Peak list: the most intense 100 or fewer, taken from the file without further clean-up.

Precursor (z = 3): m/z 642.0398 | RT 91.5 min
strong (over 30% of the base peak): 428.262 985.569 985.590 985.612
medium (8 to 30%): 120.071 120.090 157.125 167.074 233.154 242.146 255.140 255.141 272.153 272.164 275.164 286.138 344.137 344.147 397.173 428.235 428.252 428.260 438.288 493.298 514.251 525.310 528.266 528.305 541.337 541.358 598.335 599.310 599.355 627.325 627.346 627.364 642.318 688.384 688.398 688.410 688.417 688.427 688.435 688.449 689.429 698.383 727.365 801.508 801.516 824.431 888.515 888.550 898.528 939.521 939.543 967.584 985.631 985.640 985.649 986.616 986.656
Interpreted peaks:
y4	428.262
y5 +L	541.337
y6 +F	688.417
y7 +L	801.508
y8 +S	888.515
y9 +P	985.590
y9 2+	493.298
y15 3+	528.305
b6	627.325
b7 +A	698.383
b9 +LQ	939.521
y2-NH3	255.141
y9-H2O	967.584
int. VED	344.147
Best candidate: LVEDVAALQPSLFLGVPR, probability 90%
Precursor mass error: +7.6 ppm | Protein: Long-chain-fatty-acid--CoA ligase (CHLRE_13g566650v5, A0A2K3CZB0) | Organism: Chlamydomonas reinhardtii

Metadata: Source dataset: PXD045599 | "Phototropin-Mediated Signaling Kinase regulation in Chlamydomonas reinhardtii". This sample is of Chlamydomonas reinhardtii origin. Cell lysis, methanol-chloroform precipitation, trypsin digestion, C18 cleanup, Fe-IMAC phosphopeptide enrichment, nanoUPLC C18 separation, TripleTOF 5600, label-free. The enzyme used for digestion was trypsin. Spectrometer: TripleTOF 5600.